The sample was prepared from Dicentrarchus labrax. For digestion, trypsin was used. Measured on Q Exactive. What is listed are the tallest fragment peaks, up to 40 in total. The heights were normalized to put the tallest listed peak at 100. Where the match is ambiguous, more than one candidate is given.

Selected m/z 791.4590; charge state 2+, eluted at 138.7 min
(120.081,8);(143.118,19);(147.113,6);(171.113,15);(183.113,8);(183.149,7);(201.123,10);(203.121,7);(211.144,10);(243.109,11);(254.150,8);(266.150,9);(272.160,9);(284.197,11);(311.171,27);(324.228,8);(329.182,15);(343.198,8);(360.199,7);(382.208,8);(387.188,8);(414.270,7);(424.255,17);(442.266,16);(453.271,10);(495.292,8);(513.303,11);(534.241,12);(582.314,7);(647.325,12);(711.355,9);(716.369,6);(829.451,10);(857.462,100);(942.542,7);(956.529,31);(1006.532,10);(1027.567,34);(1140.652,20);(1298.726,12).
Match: GIISALAVPLLEEEK
ID confidence: 0.99
Other contenders: none
Modifications: none
Chemical formula: C72H124N16O23
Error: +0.6 ppm
Taxon: Dicentrarchus labrax
Neutral mass: 1580.903 Da
Ion assignments:
  147.113 y1 +K
  534.241 y4 +EEE
  647.325 y5 +L
  857.462 y7 +PL
  956.529 y8 +V
  1027.567 y9 +A
  1140.652 y10 +L
  1298.726 y12 +SA
  171.113 b2 +GI
  284.197 b3 +I
  442.266 b5 +SA
  387.188 y3-18
  424.255 b5-18
  143.118 a2
  414.270 a5
  183.113 internal IS-18
  183.149 internal PL-28
  201.123 internal IS
  211.144 internal PL
  254.150 internal ISA-18
  272.160 internal ISA
  324.228 internal PLL
  343.198 internal SALA
  453.271 internal PLLE
  582.314 internal PLLEE
  711.355 internal PLLEEE